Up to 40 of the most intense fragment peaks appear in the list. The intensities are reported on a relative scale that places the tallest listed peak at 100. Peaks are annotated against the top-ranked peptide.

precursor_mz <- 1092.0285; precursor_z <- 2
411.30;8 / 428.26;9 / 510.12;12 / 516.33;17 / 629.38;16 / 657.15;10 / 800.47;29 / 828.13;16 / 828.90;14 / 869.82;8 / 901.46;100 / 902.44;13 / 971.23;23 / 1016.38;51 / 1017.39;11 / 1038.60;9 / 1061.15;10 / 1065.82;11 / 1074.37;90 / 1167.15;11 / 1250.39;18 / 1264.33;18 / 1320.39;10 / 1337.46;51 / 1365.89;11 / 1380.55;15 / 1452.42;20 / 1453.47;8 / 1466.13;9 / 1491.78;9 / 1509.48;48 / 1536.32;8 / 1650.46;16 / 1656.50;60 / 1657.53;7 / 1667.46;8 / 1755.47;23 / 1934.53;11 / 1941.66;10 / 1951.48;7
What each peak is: 516.33 (y5) | 629.38 (y6 +L) | 800.47 (y8 +GN) | 901.46 (y9 +T) | 1016.38 (y10 +D) | 1250.39 (y12 +YA) | 1337.46 (y13 +S) | 1452.42 (y14 +D) | 1509.48 (y15 +G) | 1656.50 (y16 +F) | 1755.47 (y17 +V) | 1941.66 (y18 +W) | 971.23 (y18^2) | 428.26 (b3 +QLW) | 1167.15 (b10) | 1667.46 (b15) | 1951.48 (b18 +GNL) | 1320.39 (y13-17) | 510.12 (b4-17) | 657.15 (b5-17) | 828.13 (b7-18) | 1264.33 (b11-18) | 1536.32 (b14-18) | 1650.46 (b15-17) | 902.44 (y9 isotope) | 1017.39 (y10 isotope) | 1453.47 (y14 isotope) | 1657.53 (y16 isotope)
Rank 1: QLWVFGDSYADTGNLGNLGR
Estimated confidence: firm
Close rivals: n/a
PTMs: none
Calculated monoisotopic mass: 2182.0443 Da
Error: -0.9 ppm
Share of listed intensity explained: 76%
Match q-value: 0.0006
Order not shown by the fragments: Q1-L2, Y9-A10, G13-N14, G16-L18, G19-R20

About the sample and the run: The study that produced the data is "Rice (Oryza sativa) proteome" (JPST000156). Sampled organism(s): Oryza sativa. Sample details: material: undifferentiated cultured cells; extract: tryptic digest. The protein sample was treated with trypsin for digestion. Instrument for these spectra: LTQ Orbitrap. MS2 resolution: low (0.5 m/z tolerance).